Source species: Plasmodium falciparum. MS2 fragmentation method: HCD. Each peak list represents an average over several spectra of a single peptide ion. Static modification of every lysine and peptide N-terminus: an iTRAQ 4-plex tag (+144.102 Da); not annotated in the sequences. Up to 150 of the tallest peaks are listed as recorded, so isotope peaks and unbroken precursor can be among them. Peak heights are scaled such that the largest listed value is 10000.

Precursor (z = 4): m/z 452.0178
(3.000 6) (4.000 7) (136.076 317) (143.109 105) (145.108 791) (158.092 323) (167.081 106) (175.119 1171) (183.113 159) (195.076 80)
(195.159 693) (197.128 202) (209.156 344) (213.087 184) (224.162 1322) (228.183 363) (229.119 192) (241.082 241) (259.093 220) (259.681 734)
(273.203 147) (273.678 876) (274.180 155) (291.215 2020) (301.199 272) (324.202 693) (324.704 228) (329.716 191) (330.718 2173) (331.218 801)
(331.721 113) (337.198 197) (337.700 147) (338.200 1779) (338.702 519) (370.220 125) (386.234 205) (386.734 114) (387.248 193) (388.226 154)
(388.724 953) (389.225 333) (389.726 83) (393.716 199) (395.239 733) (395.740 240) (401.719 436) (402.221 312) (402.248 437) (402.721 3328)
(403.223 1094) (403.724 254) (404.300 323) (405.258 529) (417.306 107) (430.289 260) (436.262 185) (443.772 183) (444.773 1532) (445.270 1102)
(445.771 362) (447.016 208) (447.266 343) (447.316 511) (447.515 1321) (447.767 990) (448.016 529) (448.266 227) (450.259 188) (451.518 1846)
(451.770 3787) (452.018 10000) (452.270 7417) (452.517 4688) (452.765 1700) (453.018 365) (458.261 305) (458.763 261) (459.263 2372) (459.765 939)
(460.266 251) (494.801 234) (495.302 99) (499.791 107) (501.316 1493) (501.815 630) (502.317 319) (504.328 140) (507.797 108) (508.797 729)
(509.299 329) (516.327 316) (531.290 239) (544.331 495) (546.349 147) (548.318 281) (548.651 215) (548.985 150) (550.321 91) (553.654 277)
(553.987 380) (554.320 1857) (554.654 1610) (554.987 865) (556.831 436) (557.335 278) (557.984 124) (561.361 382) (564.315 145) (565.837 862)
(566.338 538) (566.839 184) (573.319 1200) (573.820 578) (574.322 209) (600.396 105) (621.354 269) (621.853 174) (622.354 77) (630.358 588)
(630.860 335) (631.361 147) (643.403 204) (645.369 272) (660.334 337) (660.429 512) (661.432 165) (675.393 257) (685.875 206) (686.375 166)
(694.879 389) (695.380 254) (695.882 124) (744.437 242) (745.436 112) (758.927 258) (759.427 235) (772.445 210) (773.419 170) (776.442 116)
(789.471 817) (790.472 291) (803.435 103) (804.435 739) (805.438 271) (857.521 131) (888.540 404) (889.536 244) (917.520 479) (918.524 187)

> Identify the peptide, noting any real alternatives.
#1 KEEELVEVNKR | high

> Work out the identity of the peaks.
145.108 tag ion, 158.092 y1-NH3, 175.119 y1, 209.156 b1++, 224.162 y2++, 229.119 internal VE, 241.082 internal EE-H2O, 259.093 internal EE, 273.678 b2++, 274.180 b2++ M+1, 330.718 y4++, 331.218 y4++ M+1, 331.721 y4++ M+2, 338.200 b3++, 338.702 b3++ M+1, 386.234 y5-H2O++, 386.734 y5-H2O++ M+1, 387.248 internal NK, 393.716 b4-H2O++, 395.239 y5++, 395.740 y5++ M+1, 402.721 b4++, 403.223 b4++ M+1, 403.724 b4++ M+2, 417.306 b1, 430.289 y2-NH3, 436.262 y6-NH3++, 444.773 y6++, 445.270 y6++ M+1, 445.771 y6++ M+2, 447.316 y2, 447.515 parent-H2O++++, 447.767 parent-H2O++++ M+1, 448.016 parent-H2O++++ M+2, 448.266 parent-H2O++++ M+3, 450.259 b5-H2O++, 452.018 parent++++, 452.270 parent++++ M+1, 452.517 parent++++ M+2, 452.765 parent++++ M+3, 459.263 b5++, 459.765 b5++ M+1, 460.266 b5++ M+2, 499.791 b6-H2O++, 501.316 y7++, 501.815 y7++ M+1, 502.317 y7++ M+2, 508.797 b6++, 509.299 b6++ M+1, 546.349 b2, 556.831 y8-H2O++, 557.335 y8-H2O++ M+1, 561.361 y3, 564.315 b7-H2O++, 565.837 y8++, 566.338 y8++ M+1, 566.839 y8++ M+2, 573.319 b7++, 573.820 b7++ M+1, 574.322 b7++ M+2, 621.354 y9-H2O++, 621.853 y9-H2O++ M+1, 622.354 y9-H2O++ M+2, 630.358 y9++, 630.860 y9++ M+1, 631.361 y9++ M+2, 643.403 y4-NH3, 660.429 y4, 661.432 y4 M+1, 675.393 b3, 685.875 y10-H2O++, 686.375 y10-H2O++ M+1, 694.879 y10++, 695.380 y10++ M+1, 695.882 y10++ M+2, 772.445 y5-NH3, 776.442 a4, 789.471 y5, 790.472 y5 M+1, 804.435 b4, 805.438 b4 M+1, 888.540 y6, 889.536 a5, 917.520 b5, 918.524 b5 M+1

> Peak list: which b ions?
b1, b2, b3, b4, b5, b6 and b7.

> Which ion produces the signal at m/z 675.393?
m/z: 675.393 | Ion: b3 | Description: the first 3 residues (KEE), charge 1+

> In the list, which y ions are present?
y1, y2, y3, y4, y5, y6, y7, y8, y9 and y10.